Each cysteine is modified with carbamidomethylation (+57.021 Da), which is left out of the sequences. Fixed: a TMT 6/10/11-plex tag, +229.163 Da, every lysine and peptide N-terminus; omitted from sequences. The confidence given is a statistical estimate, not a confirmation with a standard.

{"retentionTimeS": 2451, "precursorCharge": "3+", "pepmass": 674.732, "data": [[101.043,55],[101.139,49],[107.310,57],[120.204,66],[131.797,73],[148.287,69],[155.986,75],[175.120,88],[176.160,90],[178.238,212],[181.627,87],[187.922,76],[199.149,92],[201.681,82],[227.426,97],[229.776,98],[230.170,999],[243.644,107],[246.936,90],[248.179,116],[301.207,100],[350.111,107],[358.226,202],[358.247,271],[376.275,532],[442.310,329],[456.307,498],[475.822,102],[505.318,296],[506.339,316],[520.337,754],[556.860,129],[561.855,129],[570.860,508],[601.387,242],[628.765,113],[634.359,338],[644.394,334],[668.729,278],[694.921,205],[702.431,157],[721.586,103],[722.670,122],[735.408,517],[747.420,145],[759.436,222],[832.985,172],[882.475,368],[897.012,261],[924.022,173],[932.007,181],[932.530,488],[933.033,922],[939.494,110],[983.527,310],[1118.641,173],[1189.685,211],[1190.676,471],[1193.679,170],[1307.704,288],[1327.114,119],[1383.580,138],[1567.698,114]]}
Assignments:
- y1, 376.275
- y2, 505.318
- y3, 634.359
- y4, 735.408
- y5, 882.475
- y6, 983.527
- y9, 1307.704
- y10 2+, 832.985
- b1, 358.226
- b2 2+, 358.247
- b4 2+, 456.307
- b5 2+, 520.337
- b6 2+, 570.860
- b7 2+, 644.394
- b8 2+, 694.921
- b9 2+, 759.436
- b6-H2O 2+, 561.855
- precursor-H2O 3+, 668.729
- tag ion, 230.170
Candidate: QKPVQTFTEEK 0.99
Intensity explained: 50%; Bond coverage: 9 of 10; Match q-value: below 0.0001; Protein: Tropomodulin 3 (TMOD3, A0ABI7ZNA3); Residues: 102-112; Observed mass: 2021.174 Da

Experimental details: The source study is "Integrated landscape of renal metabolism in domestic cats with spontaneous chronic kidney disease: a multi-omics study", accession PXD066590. Taxon: Felis catus. Conditions of this sample: material: kidney cortex. Enzyme: trypsin. The spectra were recorded on Orbitrap Fusion Lumos.